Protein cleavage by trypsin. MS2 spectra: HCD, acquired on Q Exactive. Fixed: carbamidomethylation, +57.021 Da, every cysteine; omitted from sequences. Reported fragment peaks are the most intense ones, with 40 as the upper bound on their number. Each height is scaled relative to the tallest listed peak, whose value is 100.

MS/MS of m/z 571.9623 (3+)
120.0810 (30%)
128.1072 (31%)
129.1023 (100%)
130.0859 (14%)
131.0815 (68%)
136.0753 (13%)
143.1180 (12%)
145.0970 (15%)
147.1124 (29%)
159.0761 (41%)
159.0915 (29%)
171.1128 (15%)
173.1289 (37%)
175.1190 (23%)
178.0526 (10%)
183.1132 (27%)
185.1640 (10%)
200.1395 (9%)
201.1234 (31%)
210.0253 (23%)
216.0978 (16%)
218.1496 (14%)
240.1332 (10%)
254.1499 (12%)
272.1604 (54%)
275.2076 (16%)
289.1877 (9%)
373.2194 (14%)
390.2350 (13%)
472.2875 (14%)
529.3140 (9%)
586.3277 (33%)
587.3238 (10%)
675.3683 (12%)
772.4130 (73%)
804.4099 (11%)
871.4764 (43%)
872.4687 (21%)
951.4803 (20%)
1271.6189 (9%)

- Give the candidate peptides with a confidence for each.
  VTASFEKFEGEVTAAK, 0.99

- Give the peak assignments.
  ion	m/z
y1-H2O	129.1023
b3	272.1604
a2	173.1289
b2	201.1234
immonium F	120.0810
y1	147.1124
b2-H2O	183.1132
y9	951.4803
y3²⁺	145.0970
y2	218.1496
y1-NH3	130.0859
y4	390.2350
b3-H2O	254.1499
y7	675.3683
y8	804.4099
y3	289.1877
y2-H2O	200.1395

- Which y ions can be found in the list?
  y1, y2, y3, y4, y7, y8 and y9.

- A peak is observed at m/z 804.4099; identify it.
  Peak m/z 804.4099 -> y8: the last 8 residues (EGEVTAAK), charge 1+.

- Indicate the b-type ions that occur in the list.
  b2 and b3.

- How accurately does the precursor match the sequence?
  By calculation the m/z is 571.9613, which means an error of +1.7 ppm.